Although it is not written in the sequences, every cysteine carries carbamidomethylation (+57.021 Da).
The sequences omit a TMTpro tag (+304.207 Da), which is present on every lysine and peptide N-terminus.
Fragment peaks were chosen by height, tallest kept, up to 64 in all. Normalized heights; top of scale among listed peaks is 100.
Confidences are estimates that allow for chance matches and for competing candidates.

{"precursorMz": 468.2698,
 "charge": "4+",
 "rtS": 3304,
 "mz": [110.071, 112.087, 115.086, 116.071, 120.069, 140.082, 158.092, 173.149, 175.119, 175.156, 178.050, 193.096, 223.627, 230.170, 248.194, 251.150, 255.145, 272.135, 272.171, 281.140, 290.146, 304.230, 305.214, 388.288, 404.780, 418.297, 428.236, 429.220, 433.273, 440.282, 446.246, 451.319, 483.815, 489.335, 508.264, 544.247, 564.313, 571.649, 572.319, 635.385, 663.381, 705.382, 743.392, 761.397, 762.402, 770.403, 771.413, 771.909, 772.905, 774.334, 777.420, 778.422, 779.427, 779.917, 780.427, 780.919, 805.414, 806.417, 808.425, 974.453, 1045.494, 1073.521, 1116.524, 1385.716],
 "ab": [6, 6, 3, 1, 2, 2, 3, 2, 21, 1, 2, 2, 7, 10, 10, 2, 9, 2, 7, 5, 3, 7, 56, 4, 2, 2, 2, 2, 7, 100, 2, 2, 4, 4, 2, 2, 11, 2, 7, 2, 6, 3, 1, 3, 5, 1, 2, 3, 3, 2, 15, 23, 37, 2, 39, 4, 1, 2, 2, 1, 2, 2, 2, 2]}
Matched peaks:
112.087	R-NH3 immonium
158.092	y1-NH3+
175.119	y1+
223.627	y3++
272.135	y2-H2O+
281.140	y4++
290.146	y2+
305.214	cleaved tag
404.780	b2++
428.236	y3-H2O+
429.220	y3-NH3+
446.246	y3+
483.815	b4++
544.247	y4-NH3+
774.334	y6-NH3+
974.453	y8-NH3+
1045.494	y9-NH3+
1116.524	y10-NH3+
Suggested sequence: KAASLTEDRDR - 0.90
PTMs: only the fixed ones; Elemental formula: C66[13C]14H138N20[15N]4O26; Theoretical neutral mass: 1869.0565 Da; Precursor error: -3.4 ppm; Bonds covered: 6 of 10; Protein match: Eukaryotic translation initiation factor 4 gamma 1 (EIF4G1, Q04637); Precursor neutral mass: 1869.050 Da; Stretches of unproven order: K1-A2, A3-S4, L5-E7

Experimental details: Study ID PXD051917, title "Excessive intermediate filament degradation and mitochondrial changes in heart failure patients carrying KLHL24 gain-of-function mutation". The biological source of the sample is Homo sapiens. The proteins had been digested by trypsin. MS2 spectra: HCD, acquired on Orbitrap Exploris 480.